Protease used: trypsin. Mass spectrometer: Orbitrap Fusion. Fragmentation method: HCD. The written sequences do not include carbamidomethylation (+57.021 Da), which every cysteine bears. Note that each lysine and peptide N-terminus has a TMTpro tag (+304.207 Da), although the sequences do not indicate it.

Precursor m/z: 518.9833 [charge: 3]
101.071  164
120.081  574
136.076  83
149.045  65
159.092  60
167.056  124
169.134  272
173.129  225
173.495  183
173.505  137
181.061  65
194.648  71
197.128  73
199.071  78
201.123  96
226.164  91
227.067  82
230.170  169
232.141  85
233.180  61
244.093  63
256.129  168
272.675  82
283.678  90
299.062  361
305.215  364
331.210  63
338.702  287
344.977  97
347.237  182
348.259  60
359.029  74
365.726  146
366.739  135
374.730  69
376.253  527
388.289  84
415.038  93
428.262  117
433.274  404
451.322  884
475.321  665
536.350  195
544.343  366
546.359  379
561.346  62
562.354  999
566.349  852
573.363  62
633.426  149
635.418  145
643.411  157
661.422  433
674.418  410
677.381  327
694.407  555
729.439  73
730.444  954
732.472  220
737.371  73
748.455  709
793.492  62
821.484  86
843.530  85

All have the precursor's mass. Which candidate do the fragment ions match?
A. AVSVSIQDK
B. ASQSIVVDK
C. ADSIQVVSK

A = AVSVSIQDK.

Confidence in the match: 99%
Fragment ions: 451.32 -> y1+ | 226.16 -> y1++ | 566.35 -> y2+ | 283.68 -> y2++ | 694.41 -> y3+ | 376.25 -> b1+ | 475.32 -> b2+ | 562.35 -> b3+ | 661.42 -> b4+ | 748.46 -> b5+ | 677.38 -> y3-NH3+ | 338.70 -> y3-H2O++ | 544.34 -> b3-H2O+ | 643.41 -> b4-H2O+ | 730.44 -> b5-H2O+ | 843.53 -> b6-H2O+ | 348.26 -> a1+ | 633.43 -> a4+ | 173.13 -> int SI-CO | 201.12 -> int SI | 244.09 -> int QD | 101.07 -> imm. Q | 305.22 -> whole tag